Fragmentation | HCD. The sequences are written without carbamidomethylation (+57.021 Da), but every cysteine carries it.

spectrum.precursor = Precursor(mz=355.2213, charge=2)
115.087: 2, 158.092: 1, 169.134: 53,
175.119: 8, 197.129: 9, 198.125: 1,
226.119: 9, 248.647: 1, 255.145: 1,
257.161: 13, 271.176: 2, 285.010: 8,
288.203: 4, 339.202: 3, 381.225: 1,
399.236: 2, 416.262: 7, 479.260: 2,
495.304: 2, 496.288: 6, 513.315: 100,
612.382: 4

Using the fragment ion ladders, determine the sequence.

Given a precursor m/z of 355.2213 and a charge of 2+, the neutral mass equals 708.428 Da.

Here is the y series, read from the C-terminus and starting from water plus a proton (19.018):
y1 175.119: +156.101 = R
y2 288.203: +113.084 = L/I
y3 416.262: +128.059 = Q
y4 513.315: +97.053 = P
y5 612.382: +99.067 = V
Remaining mass between the last y ion and MH+: 97.05 = P

The sequence assigned to this spectrum is PVPQLR, and its computed mass is 708.428 Da. These steps cannot tell L from I.

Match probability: 99%
Identified fragments:
ion	m/z
y1	175.119
y2	288.203
y3	416.262
y4	513.315
y4++	257.161
y5	612.382
b2	197.129
y1-NH3	158.092
y2-NH3	271.176
y3-NH3	399.236
y4-H2O	495.304
y4-NH3	496.288
y4-NH3++	248.647
a2	169.134
int(PQ-CO)	198.125
int(PQ)	226.119
int(PQL)	339.202